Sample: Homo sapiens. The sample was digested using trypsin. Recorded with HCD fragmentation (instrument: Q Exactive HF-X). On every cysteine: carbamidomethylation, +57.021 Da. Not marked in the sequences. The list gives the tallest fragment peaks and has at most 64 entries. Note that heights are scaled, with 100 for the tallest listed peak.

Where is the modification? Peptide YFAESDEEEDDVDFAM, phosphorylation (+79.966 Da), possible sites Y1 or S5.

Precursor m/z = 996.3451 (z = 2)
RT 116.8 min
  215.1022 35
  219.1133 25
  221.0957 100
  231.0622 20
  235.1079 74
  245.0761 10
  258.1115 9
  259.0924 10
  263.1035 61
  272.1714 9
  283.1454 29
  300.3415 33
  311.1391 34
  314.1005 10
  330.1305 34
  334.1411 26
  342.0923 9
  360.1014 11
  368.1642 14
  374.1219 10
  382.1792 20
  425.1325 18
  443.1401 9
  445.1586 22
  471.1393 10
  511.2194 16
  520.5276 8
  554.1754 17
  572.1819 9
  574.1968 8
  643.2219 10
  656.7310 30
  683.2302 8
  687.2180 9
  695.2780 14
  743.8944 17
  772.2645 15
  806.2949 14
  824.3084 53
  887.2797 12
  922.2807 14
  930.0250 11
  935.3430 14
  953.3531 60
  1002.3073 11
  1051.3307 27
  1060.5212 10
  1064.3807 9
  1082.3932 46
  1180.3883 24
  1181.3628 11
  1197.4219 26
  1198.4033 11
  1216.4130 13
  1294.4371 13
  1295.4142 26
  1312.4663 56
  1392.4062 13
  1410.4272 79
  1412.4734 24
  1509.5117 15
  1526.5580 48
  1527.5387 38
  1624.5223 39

Site: S5. Peptide: YFAES(ph)DEEEDDVDFAM. On the basis of b2 at 311.1391, b3 at 382.1792 and b4 at 511.2194, the site that fits is S5, not Y1.

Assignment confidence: very high
Identified fragments: 221.10: y2 +AM, 368.16: y3 +F, 311.14: b2 +YF, 382.18: b3 +A, 511.22: b4 +E, 922.28: b7 +S(ph)DE, 1051.33: b8 +E, 1410.43: b11 +EDD, 1624.52: b13 +VD, 824.31: b7-H3PO4, 953.35: b8-H3PO4, 1082.39: b9-H3PO4, 1197.42: b10-H3PO4, 1392.41: b11-H2O, 1526.56: b13-H3PO4, 283.15: a2, 215.10: int DV, 219.11: int FA, 231.06: int DD, 235.11: int DF-CO, 245.08: int DE, 259.09: int EE, 263.10: int DF, 330.13: int DDV, 334.14: int DFA, 342.09: int EDD-H2O, 360.10: int EDD, 374.12: int DEE, 445.16: int DDVD